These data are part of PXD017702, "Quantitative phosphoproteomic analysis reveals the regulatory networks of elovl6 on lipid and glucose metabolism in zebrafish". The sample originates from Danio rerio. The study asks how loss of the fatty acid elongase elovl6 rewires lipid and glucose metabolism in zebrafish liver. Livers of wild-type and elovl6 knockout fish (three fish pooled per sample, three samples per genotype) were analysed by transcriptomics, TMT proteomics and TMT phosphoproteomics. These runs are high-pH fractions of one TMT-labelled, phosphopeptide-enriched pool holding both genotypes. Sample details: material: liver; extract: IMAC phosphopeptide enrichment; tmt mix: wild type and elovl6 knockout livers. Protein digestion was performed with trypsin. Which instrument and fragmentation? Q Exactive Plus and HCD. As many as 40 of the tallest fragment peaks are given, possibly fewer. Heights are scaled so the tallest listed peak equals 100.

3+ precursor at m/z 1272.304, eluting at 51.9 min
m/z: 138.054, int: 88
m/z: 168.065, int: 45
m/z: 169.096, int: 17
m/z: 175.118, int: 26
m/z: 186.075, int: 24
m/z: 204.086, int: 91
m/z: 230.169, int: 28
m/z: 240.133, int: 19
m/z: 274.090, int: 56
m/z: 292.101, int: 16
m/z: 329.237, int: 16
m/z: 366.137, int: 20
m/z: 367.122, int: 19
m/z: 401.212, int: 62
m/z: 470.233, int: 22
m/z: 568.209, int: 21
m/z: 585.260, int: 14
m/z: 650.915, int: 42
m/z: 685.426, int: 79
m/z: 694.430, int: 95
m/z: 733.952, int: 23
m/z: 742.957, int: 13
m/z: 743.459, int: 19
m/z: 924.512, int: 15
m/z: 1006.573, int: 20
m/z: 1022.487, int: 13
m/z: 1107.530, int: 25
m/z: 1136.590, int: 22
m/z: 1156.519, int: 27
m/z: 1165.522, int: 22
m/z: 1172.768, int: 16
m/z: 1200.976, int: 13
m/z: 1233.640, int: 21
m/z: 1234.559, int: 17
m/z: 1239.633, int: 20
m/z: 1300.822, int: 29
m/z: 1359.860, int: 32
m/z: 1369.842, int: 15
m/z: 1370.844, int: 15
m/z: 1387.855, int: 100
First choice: (tmt)-VGPRPPLILQSPPPYTS(ph)PSDTAPDLLLDS(ph)PER (75%); or (tmt)-VGPRPPLILQSPPPYT(ph)SPSDTAPDLLLDS(ph)PER (5%)
Species: Danio rerio
What each peak is, taking the likeliest candidate:
ion	m/z
AP internal	169.096
y1	175.118
cleaved tag	230.169
b1	329.237
y3	401.212
y4-H3PO4	470.233
y4	568.209
y5-H3PO4	585.260
b10²⁺	650.915
b11-H2O²⁺	685.426
b11²⁺	694.430
b12-H2O²⁺	733.952
b12²⁺	742.957
b12²⁺+i	743.459
y8-H3PO4	924.512
b17-H3PO4²⁺	1006.573
y8	1022.487
y10-H3PO4	1136.590
y21-H3PO4²⁺	1165.522
b9	1172.768
y10	1234.559
precursor-H3PO4³⁺	1239.633
b10	1300.822
a11	1359.860
b11-H2O	1369.842
b11-H2O+i	1370.844
b11	1387.855